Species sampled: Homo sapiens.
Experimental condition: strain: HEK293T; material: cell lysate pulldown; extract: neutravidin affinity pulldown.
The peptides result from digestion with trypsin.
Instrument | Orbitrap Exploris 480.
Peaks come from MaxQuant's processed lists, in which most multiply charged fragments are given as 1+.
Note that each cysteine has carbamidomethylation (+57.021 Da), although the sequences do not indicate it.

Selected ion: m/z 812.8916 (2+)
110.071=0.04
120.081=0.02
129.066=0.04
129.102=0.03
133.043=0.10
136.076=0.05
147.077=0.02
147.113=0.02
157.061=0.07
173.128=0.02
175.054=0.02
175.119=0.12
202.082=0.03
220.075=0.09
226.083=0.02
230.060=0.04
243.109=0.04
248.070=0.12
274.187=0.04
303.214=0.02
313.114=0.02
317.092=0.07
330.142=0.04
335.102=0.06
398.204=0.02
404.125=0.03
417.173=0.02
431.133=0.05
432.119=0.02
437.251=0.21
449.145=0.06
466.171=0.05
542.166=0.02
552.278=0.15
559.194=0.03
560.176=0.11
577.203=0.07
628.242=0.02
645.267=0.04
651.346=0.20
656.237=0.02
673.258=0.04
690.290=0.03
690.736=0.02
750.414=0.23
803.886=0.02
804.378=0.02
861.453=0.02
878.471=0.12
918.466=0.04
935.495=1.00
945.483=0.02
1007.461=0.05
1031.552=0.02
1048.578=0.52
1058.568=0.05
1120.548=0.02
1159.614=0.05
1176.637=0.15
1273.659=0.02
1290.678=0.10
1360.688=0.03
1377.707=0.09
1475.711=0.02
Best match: CSSNQLGQVVDYVR, probability 99%
Modifications: only the fixed ones | Chemical formula: C67H109N21O24S | Intensity explained: 86% | Bond coverage: 12 of 13 | Protein: Ubiquitin carboxyl-terminal hydrolase 16 (USP16, Q9Y5T5) | Residues: 126-139 | Organism: Homo sapiens | Neutral mass: 1623.769 Da | Order not fixed by the main ion series: C1-S2
What each peak is: 935.495 [y8]; 1048.578 [y9]; 750.414 [y6]; 437.251 [y3]; 651.346 [y5]; 552.278 [y4]; 1176.637 [y10]; 175.119 [y1]; 248.070 [b2]; 878.471 [y7]; 560.176 [b5-NH3]; 1290.678 [y11]; 133.043 [a1]; 220.075 [a2]; 1377.707 [y12]; 317.092 [b3-H2O]; 577.203 [b5]; 449.145 [b4]; 335.102 [b3]; 1159.614 [y10-NH3]; 136.076 [Y immonium]; 431.133 [b4-H2O]; 918.466 [y8-NH3]; 274.187 [y2]; 330.142 [int. SNQ]; 243.109 [int. NQ]; 673.258 [b6-NH3]; 230.060 [b2-H2O]; 690.290 [b6]; 1360.688 [y12-NH3]; 202.082 [int. SN]; 559.194 [b5-H2O]; 861.453 [y7-NH3]; 417.173 [int. SSNQ]; 1031.552 [y9-NH3]; 804.378 [parent-NH3^2]; 432.119 [b4-NH3]; 803.886 [parent-H2O^2]; 1273.659 [y11-NH3]